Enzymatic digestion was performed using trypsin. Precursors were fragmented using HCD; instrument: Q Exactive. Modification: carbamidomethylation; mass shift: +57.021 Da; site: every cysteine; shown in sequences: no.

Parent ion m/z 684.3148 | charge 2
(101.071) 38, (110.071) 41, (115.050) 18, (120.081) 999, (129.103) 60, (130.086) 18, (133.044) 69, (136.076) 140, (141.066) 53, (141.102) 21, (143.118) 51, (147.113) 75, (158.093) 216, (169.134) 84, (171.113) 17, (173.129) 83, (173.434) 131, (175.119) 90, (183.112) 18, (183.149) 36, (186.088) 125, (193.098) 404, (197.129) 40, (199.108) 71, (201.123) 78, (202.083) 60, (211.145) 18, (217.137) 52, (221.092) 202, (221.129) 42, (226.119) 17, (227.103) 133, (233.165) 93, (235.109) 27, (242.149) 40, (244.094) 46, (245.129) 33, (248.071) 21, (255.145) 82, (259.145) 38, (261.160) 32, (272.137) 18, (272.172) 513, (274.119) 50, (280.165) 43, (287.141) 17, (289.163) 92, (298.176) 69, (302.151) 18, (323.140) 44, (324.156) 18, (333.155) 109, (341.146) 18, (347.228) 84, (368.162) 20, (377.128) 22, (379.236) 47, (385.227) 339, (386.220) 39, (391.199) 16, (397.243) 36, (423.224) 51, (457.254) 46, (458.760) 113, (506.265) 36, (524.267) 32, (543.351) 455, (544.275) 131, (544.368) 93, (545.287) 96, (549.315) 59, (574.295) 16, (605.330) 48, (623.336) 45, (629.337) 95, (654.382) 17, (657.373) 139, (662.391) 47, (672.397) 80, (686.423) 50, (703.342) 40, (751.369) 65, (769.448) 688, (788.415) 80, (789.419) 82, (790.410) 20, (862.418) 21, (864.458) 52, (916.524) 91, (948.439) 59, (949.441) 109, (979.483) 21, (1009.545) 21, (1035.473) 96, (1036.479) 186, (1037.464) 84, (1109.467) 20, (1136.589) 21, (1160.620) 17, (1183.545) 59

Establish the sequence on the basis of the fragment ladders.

In neutral form, the 2+ precursor at m/z 684.3148 has a mass of 1366.615 Da.

y series | from C-terminus | start H2O + H+ (19.018):
y1 175.119: +156.101 = R
y2 272.172: +97.053 = P
y3 386.220: +114.048 = N
y4 457.254: +71.034 = A
y5 544.275: +87.021 = S
y6 657.373: +113.098 = L/I
y7 788.415: +131.042 = M
y8 948.439: +160.024 = C(+57.02)
y9 1035.473: +87.034 = S
End of the y ladder to MH+: 332.15 = residues not identified by this step

b ions: N-terminus first, starting mass one proton (1.007):
b2 186.088: +185.081 = a gap consistent with A + N, or G + Q
b3 333.155: +147.067 = F

Result: {185.081}FSCMLSANPR, incomplete where a mass is shown. Mass does not tell L from I, so L stands for either.

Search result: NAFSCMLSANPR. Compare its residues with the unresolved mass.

NA accounts for the 185.081 gap (calc. 185.080).
The whole peptide comes to 1366.612 Da, against 1366.615 measured.

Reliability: confident
Annotated peaks:
120.08,imm. F
272.17,y2
158.09,a2
657.37,y6
544.28,y5
186.09,b2
333.16,b3
1035.47,y9
175.12,y1
255.15,y2-NH3
789.42,y7 M+1
788.42,y7
133.04,imm. C(cam)
948.44,y8
457.25,y4
386.22,y3